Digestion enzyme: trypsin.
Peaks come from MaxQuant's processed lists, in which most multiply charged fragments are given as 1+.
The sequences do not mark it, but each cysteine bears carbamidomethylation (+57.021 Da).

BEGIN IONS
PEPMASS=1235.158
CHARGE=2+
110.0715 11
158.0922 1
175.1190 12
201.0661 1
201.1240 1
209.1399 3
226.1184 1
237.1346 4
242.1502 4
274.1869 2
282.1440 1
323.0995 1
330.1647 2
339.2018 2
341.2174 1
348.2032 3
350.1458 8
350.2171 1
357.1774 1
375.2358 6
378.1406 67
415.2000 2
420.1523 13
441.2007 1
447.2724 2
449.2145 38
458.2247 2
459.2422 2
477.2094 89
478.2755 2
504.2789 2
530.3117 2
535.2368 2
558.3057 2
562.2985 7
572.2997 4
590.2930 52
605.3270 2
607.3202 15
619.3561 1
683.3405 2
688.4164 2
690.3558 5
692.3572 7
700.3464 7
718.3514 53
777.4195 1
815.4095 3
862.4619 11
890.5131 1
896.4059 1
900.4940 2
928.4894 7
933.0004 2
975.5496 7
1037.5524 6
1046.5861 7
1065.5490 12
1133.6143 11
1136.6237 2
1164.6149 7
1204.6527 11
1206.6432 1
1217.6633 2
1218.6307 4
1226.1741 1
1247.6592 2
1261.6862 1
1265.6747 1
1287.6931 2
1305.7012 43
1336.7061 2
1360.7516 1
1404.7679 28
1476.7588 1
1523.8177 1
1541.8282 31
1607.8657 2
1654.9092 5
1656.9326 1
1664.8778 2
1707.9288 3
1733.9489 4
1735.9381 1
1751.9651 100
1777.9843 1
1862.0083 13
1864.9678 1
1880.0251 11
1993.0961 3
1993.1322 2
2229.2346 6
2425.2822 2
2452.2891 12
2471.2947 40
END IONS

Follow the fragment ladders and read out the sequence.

The precursor has m/z 1235.158 and charge 2+, which gives a neutral mass of 2468.301 Da.

y ladder as read from the C-terminus, with water plus a proton (19.018) as the base:
y1 175.1190: +156.1012 = R
y2 274.1869: +99.0679 = V
y3 375.2358: +101.0489 = T
y4 504.2789: +129.0431 = E
y5 605.3270: +101.0481 = T
y6 692.3572: +87.0302 = S
y8 862.4619: +170.1047 = a gap that may be A + V, or G + L/I (this step gives no order)
y9 975.5496: +113.0877 = L/I
y10 1046.5861: +71.0365 = A
y11 1133.6143: +87.0282 = S
y12 1204.6527: +71.0384 = A
y13 1305.7012: +101.0485 = T
y14 1404.7679: +99.0667 = V
y15 1541.8282: +137.0603 = H
y16 1654.9092: +113.0810 = L/I
y17 1751.9651: +97.0559 = P
y18 1880.0251: +128.0600 = Q
y19 1993.0961: +113.0710 = L/I
y21 2229.2346: +236.1385 = a gap that may be H + V (this step gives no order)
Taking the last y ion from MH+ leaves 240.07 = a stretch that the mass alone does not identify

b ladder from the N-terminus, baseline proton = 1.007:
b 378.1406: +377.1333 = a stretch that the mass alone does not identify
b 477.2094: +99.0688 = V
b 590.2930: +113.0836 = L/I
b 718.3514: +128.0584 = Q
b 815.4095: +97.0581 = P
b 928.4894: +113.0799 = L/I
b 1065.5490: +137.0596 = H
b 1164.6149: +99.0659 = V
b 1265.6747: +101.0598 = T
b 1336.7061: +71.0314 = A
b 1607.8657: +271.1596 = a stretch that the mass alone does not identify
b 1664.8778: +57.0121 = G

From b 378.1406, y 2229.2346 and the neutral mass: 137.06 = H
From b 1664.8778, y 692.3572 and the neutral mass: 113.08 = L/I

So far the sequence reads {240.07}HVLQPLHVTASALGLSTETVR, with masses in place of the unread parts. I and L are not distinguished.

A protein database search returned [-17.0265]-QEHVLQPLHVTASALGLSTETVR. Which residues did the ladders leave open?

[-17.0265]-QE accounts for the 240.07 gap (calc. 240.075).
The peptide's calculated mass is 2468.302 Da.

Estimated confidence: 99%
Identified fragments:
175.1190 → y(1)
274.1869 → y(2)
375.2358 → y(3)
504.2789 → y(4)
605.3270 → y(5)
692.3572 → y(6)
862.4619 → y(8)
975.5496 → y(9)
1046.5861 → y(10)
1133.6143 → y(11)
1204.6527 → y(12)
1305.7012 → y(13)
1404.7679 → y(14)
1541.8282 → y(15)
1654.9092 → y(16)
1751.9651 → y(17)
1880.0251 → y(18)
1993.0961 → y(19)
2229.2346 → y(21)
378.1406 → b(3)
477.2094 → b(4)
590.2930 → b(5)
718.3514 → b(6)
815.4095 → b(7)
928.4894 → b(8)
1065.5490 → b(9)
1164.6149 → b(10)
1265.6747 → b(11)
1336.7061 → b(12)
1607.8657 → b(15)
1664.8778 → b(16)
933.0004 → b(18)(2+)
158.0922 → y(1)-NH3
558.3057 → y(11)-H2O(2+)
1287.6931 → y(13)-H2O
1523.8177 → y(15)-H2O
1733.9489 → y(17)-H2O
1862.0083 → y(18)-H2O
700.3464 → b(6)-H2O
1247.6592 → b(11)-H2O
1476.7588 → b(14)-H2O
350.1458 → a(3)
449.2145 → a(4)
562.2985 → a(5)
690.3558 → a(6)
900.4940 → a(8)
1037.5524 → a(9)
1136.6237 → a(10)
201.1240 → int(VT)
209.1399 → int(HV-CO)
226.1184 → int(QP)
237.1346 → int(HV)
242.1502 → int(LQ)
330.1647 → int(ETV)
339.2018 → int(LQP)
341.2174 → int(VLQ)
348.2032 → int(PLH)
350.2171 → int(HVL)
447.2724 → int(PLHV)
478.2755 → int(HVLQ)
619.3561 → int(PLHVTA)
110.0715 → Imm-H